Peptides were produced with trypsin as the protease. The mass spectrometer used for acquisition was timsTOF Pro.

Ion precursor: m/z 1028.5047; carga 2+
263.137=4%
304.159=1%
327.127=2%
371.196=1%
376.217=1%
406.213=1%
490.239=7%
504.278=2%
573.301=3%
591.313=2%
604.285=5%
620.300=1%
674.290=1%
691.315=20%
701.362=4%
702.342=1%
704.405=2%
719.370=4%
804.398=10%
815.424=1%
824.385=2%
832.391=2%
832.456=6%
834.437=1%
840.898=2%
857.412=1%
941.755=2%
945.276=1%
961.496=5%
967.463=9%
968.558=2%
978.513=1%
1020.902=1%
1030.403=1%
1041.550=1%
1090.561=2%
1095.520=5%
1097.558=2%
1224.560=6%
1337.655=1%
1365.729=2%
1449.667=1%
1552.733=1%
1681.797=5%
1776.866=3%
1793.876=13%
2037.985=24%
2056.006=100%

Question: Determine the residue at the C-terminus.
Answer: R, arginine.

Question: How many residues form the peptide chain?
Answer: It has 16 residues.

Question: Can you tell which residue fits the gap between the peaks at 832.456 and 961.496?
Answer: The gap equals 129.040 and corresponds to glutamate (E), which has a residue mass of 129.043.

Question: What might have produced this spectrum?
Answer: VYLQSQLEQYISNWER
Est. probability: 99%
Also possible: none

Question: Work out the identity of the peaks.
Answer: 263.14 -> b2, 304.16 -> y2, 376.22 -> b3, 490.24 -> y3, 504.28 -> b4, 573.30 -> b5-H2O, 591.31 -> b5, 604.29 -> y4, 674.29 -> y5-NH3, 691.32 -> y5, 701.36 -> b6-H2O, 702.34 -> b6-NH3, 719.37 -> b6, 804.40 -> y6, 815.42 -> b7-NH3, 832.39 -> y13-NH3++, 832.46 -> b7, 840.90 -> y13++, 961.50 -> b8, 967.46 -> y7, 1095.52 -> y8, 1224.56 -> y9, 1337.66 -> y10, 1552.73 -> y12, 1776.87 -> y14-NH3, 1793.88 -> y14, 2056.01 -> parent